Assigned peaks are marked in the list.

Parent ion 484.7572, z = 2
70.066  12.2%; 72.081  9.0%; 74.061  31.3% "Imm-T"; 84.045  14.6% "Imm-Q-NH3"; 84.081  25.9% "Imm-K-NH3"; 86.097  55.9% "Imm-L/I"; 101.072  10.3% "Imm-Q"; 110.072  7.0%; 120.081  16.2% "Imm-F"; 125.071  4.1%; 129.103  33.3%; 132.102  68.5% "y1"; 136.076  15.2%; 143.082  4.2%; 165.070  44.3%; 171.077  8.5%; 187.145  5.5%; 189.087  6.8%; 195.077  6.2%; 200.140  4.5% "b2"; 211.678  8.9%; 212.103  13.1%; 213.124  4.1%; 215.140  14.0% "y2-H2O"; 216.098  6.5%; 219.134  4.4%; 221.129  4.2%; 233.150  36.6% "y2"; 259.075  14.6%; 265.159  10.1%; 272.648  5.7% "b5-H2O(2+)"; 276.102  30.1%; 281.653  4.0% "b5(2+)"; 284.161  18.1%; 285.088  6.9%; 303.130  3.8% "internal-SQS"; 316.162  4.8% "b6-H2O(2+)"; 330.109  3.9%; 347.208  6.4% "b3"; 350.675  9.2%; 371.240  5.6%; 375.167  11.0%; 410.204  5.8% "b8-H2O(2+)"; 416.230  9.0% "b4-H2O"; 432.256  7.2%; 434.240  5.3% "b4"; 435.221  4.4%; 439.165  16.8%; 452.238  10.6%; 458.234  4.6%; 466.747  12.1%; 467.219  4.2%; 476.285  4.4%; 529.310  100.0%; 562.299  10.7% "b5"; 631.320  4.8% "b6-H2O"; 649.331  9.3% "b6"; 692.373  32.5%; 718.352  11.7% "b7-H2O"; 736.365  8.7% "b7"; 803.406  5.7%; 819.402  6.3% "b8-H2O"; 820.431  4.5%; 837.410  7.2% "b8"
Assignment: KAFSQSSTL
ID confidence: very strong, 99%
Could also be: none
Modified residues: none; Error: +2.5 ppm; Intensity explained: 43%; Neutral mass: 967.500 Da; Residues whose order the peaks leave open: K1-A2

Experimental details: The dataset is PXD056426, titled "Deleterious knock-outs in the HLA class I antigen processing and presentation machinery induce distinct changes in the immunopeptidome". The origin of the sample is Homo sapiens. The peptides were analyzed without enzymatic digestion. Acquisition details: instrument Q Exactive HF, fragmentation HCD.